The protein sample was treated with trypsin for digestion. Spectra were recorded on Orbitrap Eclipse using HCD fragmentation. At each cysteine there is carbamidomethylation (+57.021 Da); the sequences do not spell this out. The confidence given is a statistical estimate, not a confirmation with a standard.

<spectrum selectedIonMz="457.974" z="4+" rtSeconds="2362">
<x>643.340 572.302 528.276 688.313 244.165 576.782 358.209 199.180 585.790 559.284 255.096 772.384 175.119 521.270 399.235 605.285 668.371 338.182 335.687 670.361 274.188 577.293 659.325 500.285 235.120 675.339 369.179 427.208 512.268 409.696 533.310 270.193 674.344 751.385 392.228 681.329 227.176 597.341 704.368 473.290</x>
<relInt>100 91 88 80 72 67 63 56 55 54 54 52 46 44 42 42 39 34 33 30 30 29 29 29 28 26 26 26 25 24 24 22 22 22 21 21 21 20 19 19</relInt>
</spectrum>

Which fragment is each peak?
b4+ 528.28
y9-H2O++ 576.78
y9++ 585.79
y1+ 175.12
y8++ 521.27
b3+ 399.24
y5++ 335.69
y5+ 670.36
b5+ 659.33
a4+ 500.29
y8-H2O++ 512.27
y4+ 533.31
b2+ 270.19
y6++ 392.23

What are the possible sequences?
RIEEMEEELHKTER (0.99)

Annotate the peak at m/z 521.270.
m/z 521.270 is labelled y8++, which refers to the last 8 residues (EELHKTER), charge 2+.

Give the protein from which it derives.
Transport and Golgi organization protein 1 homolog (Mia3, A0A9J7JJW1), residues 1600 to 1613 (not unique: other genes encoding it, 2).